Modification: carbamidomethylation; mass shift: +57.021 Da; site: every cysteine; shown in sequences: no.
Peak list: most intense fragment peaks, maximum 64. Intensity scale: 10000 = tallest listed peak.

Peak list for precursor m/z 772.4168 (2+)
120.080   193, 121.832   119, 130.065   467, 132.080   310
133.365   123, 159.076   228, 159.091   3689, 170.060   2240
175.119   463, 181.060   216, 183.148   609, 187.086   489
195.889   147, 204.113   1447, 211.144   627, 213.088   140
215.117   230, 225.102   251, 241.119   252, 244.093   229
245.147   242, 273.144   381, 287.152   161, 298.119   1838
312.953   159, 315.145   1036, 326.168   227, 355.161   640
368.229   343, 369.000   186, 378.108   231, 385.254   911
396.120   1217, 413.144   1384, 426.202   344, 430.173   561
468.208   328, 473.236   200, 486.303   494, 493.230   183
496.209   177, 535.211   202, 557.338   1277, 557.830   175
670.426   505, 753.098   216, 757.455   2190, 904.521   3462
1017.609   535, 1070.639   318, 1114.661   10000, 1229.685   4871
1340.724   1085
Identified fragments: 120.080 is Imm-F, 159.091 is Imm-W, 175.119 is y1, 183.148 is int(PI-CO), 211.144 is int(PI), 213.088 is int(DP), 244.093 is int(QD), 287.152 is a2, 298.119 is b2-NH3, 315.145 is b2, 326.168 is int(DPI), 368.229 is y3-NH3, 385.254 is y3, 413.144 is b3-NH3, 430.173 is b3, 473.236 is int(DPIF), 486.303 is y4, 557.338 is y5, 557.830 is y10^2+, 670.426 is y6, 757.455 is y7, 904.521 is y8, 1017.609 is y9, 1114.661 is y10, 1229.685 is y11, 1340.724 is y12-NH3
Top candidate: WQDPIFSLATPLR (almost certain)
Chemical formula: C73H110N18O19 | Calculated mass: 1542.8195 Da | Precursor mass error: -0.3 ppm | Explained intensity: 77% | Order not shown by the fragments: W1-Q2, P11-L12

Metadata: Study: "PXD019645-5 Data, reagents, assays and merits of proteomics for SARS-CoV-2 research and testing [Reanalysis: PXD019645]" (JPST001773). Deep-scale proteomes of cell line models used in SARS-CoV-2 research (Calu-3, Caco-2, ACE2-transfected A549, Vero E6) and proteome changes upon viral infection of Vero E6 cells, reanalysed here. Proteins were proteolysed with trypsin. Source instrument: Orbitrap Fusion Lumos.